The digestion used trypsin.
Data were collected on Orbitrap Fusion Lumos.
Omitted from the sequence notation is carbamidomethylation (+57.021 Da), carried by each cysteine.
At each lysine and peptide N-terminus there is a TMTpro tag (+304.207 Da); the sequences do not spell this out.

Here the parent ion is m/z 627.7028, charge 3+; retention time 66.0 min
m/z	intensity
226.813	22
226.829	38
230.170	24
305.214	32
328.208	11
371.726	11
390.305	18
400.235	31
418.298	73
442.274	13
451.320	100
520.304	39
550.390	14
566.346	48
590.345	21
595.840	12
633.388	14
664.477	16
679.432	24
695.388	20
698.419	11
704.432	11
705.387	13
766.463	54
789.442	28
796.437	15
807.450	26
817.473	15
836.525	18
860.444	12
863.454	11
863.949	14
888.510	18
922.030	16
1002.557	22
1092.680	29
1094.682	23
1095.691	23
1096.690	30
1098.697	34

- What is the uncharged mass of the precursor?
  1880.087 Da = 3 × (m/z − 1.00728).

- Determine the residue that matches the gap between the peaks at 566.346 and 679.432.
  The residue matching the gap of 113.086 is leucine or isoleucine (L/I), residue mass 113.084.

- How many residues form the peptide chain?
  Residue count: 13.

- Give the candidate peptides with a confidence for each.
  1. LPTGSGANISIDK, 0.99

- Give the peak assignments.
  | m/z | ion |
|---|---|
| 451.320 | y1 |
| 566.346 | y2 |
| 679.432 | y3 |
| 766.463 | y4 |
| 418.298 | b1 |
| 817.473 | b6 |
| 888.510 | b7 |
| 1002.557 | b8 |
| 595.840 | y9-H2O++ |
| 390.305 | a1 |
| 305.214 | whole tag |

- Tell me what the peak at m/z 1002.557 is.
  Ion: b8. m/z: 1002.557. Corresponds to the first 8 residues (LPTGSGAN), charge 1+.

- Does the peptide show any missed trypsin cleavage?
  None.

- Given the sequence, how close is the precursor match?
  The expected m/z is 627.7028, making the error +0.1 ppm.